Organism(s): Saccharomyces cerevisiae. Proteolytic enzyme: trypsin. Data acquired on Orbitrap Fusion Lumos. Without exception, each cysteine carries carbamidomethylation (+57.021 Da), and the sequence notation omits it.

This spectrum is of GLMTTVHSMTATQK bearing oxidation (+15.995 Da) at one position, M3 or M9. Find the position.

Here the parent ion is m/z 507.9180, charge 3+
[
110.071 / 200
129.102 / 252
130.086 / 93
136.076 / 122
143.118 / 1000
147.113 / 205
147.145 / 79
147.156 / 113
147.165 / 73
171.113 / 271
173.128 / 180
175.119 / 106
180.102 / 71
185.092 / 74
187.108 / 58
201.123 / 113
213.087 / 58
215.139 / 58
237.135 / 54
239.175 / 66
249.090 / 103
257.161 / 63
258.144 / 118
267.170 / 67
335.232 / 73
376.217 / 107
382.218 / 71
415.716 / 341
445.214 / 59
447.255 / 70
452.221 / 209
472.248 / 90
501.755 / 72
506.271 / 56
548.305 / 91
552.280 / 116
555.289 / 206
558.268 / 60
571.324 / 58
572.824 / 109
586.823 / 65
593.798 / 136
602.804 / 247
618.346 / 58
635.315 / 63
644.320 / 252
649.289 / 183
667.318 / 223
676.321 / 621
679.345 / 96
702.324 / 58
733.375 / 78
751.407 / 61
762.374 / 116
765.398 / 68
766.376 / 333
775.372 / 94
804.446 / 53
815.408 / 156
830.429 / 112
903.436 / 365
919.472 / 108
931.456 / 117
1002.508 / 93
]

y11++ at 602.804, y7+ at 766.376 and y8+ at 903.436 can be explained by M3 but not by M9. The peptide is GLM(+15.99)TTVHSMTATQK; the site is M3.

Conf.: firm, 99%
Peak assignments:
110.07 imm(H)
129.10 y1-H2O+
130.09 y1-NH3+
143.12 a2+
147.11 y1+
171.11 b2+
173.13 TV-CO internal
180.10 y3-NH3++
201.12 TV internal
237.14 VH internal
249.09 M(+15.99)T internal
257.16 y2-H2O+
258.14 y2-NH3+
376.22 y3+
447.26 y4+
452.22 y8++
501.76 y9++
548.31 y5+
552.28 y10++
593.80 y11-H2O++
602.80 y11++
644.32 y12-CH4SO++
667.32 y12-H2O++
676.32 y12++
679.35 y6+
766.38 y7+
903.44 y8+
1002.51 y9+